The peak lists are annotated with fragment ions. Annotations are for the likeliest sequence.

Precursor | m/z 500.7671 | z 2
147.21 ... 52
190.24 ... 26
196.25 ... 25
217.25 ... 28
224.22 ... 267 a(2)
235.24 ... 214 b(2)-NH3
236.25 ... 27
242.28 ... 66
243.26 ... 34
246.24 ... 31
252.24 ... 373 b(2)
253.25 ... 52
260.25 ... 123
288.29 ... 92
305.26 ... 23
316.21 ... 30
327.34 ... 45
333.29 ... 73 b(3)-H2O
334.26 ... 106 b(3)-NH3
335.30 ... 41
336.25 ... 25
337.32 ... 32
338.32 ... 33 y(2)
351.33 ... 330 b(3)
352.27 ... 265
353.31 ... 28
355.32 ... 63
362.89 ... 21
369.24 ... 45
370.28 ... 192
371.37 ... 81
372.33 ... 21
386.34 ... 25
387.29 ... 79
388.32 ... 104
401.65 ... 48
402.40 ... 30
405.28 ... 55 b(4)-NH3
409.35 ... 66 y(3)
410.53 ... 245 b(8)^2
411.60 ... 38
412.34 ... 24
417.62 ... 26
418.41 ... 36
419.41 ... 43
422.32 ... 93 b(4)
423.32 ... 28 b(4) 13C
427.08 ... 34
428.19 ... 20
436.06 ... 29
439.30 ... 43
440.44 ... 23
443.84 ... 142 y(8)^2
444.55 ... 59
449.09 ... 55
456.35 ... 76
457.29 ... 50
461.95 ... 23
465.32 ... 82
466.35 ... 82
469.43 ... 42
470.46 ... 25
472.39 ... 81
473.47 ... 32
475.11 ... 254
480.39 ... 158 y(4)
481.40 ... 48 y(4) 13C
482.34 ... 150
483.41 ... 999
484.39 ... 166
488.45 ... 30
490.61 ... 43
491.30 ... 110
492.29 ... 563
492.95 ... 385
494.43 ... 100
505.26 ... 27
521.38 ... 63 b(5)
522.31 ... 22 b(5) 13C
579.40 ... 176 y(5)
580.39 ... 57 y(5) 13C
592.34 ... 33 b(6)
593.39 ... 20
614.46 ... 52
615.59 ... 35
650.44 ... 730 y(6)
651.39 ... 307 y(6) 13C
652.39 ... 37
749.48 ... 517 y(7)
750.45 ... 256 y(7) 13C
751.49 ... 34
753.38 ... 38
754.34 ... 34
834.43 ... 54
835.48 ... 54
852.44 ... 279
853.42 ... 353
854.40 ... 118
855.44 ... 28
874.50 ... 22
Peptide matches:
1) NHVAVAARY (near certain, 99%)
Mods: none
Molecular formula: C44H69N15O12
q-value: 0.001
Protein match: Protein deacetylase HDAC6 (HDAC6, Q9UBN7)
Precursor neutral mass: 999.520 Da
Order not shown by the fragments: none

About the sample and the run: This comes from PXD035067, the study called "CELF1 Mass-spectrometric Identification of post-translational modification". Organism of origin: Homo sapiens. The protease here was chymotrypsin. Peptides were fragmented with CID and the spectra were recorded on Orbitrap Fusion Lumos. Low-resolution MS/MS; allow 0.5 m/z on fragment masses.